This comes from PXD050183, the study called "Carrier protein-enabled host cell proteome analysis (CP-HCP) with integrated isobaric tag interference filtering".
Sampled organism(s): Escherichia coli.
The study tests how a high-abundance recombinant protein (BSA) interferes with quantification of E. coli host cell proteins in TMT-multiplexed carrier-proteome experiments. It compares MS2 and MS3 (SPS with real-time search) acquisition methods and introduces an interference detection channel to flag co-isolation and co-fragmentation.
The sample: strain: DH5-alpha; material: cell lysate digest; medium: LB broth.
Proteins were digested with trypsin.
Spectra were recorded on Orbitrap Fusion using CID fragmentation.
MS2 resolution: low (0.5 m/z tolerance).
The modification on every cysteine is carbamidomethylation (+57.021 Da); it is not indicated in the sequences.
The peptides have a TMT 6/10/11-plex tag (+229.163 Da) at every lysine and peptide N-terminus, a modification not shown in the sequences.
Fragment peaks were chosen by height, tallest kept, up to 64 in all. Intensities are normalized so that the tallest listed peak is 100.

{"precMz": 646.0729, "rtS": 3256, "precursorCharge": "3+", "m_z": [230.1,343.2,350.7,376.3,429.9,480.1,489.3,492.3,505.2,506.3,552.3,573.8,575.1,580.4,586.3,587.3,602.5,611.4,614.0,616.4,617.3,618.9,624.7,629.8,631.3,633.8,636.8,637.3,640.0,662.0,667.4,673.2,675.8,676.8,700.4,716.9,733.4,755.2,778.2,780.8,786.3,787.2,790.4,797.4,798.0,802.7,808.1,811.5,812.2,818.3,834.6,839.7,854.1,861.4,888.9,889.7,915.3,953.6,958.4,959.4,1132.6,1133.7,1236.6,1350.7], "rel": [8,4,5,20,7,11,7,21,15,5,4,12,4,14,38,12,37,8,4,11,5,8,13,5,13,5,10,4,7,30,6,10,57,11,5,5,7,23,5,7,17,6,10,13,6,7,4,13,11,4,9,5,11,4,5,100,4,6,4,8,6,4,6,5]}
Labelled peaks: 376.3: y1 +K, 489.3: y2 +L, 586.3: y3 +P, 733.4: y4 +F, 790.4: y5 +G, 953.6: y6 +Y, 1236.6: y9 +PGE, 618.9: y9^2, 343.2: b1 +I, 700.4: b2 +K, 350.7: b2^2, 492.3: b5^2 +PGE, 573.8: b6^2 +Y, 602.5: b7^2 +G, 1350.7: b8 +F, 675.8: b8^2, 780.8: b10^2 +PL, 797.4: b3 or y10^2, 640.0: precursor-H2O^3, 587.3: y3 13C
Leading candidate: IKPGEYGFPLK, 99%
Mods: only the fixed ones | Chemical formula: C85[13C]12H153N16[15N]3O21 | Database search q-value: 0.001